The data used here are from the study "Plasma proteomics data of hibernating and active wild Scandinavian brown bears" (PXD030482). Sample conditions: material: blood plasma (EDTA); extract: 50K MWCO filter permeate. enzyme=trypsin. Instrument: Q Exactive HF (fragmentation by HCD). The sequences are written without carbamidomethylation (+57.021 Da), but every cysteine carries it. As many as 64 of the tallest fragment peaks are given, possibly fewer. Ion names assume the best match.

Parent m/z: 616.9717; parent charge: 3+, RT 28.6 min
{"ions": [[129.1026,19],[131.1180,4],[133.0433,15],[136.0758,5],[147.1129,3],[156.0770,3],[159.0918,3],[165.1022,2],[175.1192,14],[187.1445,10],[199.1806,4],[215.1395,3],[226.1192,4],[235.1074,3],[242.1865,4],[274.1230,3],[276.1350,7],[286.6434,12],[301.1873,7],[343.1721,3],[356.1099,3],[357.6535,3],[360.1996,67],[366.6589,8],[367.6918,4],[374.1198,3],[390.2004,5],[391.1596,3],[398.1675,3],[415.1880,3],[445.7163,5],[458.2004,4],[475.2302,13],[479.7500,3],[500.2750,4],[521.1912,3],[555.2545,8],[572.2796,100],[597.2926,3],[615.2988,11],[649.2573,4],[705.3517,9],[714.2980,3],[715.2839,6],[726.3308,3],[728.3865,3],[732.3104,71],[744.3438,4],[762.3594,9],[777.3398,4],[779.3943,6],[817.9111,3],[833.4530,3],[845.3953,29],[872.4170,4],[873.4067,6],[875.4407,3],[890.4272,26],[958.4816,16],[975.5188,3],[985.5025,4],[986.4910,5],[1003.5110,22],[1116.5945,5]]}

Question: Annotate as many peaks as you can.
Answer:
- y(1) +R, 175.1192
- y(3) +GQ, 360.1996
- y(4) +D, 475.2302
- y(5) +P, 572.2796
- y(5)^2+, 286.6434
- y(6) +C, 732.3104
- y(6)^2+, 366.6589
- y(7) +L, 845.3953
- y(8) +L, 958.4816
- b(2) +LK, 242.1865
- b(4) +EE, 500.2750
- b(5) +D, 615.2988
- y(3)-17, 343.1721
- y(4)-17, 458.2004
- y(5)-17, 555.2545
- y(6)-18, 714.2980
- y(6)-17, 715.2839
- y(6)-18^2+, 357.6535
- b(5)-18, 597.2926
- b(7)-18, 873.4067
- b(8)-18, 986.4910
- int(LC), 274.1230
- int(EED-18), 356.1099
- int(EED), 374.1198
- int(FEL), 390.2004
- int(PDGQ), 398.1675
- int(EEDF), 521.1912
- imm(C(cam)), 133.0433

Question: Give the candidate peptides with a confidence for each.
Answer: LKEEDFELLCPDGQR - fairly high

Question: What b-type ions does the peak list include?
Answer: b2, b4 and b5.

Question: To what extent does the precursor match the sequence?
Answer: Calculated m/z 616.9647 implies an error of +11.3 ppm.